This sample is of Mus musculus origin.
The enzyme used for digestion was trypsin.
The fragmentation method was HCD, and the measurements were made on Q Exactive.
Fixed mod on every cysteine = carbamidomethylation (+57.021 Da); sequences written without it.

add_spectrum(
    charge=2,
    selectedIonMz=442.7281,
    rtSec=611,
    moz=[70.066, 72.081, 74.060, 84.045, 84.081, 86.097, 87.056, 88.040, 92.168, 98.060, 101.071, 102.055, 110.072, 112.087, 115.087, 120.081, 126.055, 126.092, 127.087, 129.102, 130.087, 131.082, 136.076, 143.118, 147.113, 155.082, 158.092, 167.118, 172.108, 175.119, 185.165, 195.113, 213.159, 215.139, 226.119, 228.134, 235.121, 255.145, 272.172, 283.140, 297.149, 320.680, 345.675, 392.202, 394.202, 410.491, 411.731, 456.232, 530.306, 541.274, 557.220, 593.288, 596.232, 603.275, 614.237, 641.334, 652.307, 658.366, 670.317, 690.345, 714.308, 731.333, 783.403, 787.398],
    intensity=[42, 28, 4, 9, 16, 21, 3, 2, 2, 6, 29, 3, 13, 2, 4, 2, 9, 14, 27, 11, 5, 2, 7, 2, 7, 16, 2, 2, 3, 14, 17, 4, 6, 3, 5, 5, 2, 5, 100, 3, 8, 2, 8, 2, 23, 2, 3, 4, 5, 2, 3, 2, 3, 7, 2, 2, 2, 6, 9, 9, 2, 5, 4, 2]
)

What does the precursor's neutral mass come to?
Take the m/z, subtract 1.00728, multiply what remains by 2, and you get 883.442 Da.

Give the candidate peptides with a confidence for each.
PPPHHSGR (prob. 98%)

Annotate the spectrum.
Imm-P (70.07), Imm-H (110.07), Imm-R-NH3 (112.09), y1-NH3 (158.09), a2 (167.12), y1 (175.12), b2 (195.11), y5 2+ (297.15), y6 2+ (345.68), y7 2+ (394.20), y4 (456.23), y5 (593.29), y6 (690.35), y7 (787.40)

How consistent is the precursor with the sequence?
Calculated m/z 442.7279 implies an error of +0.4 ppm.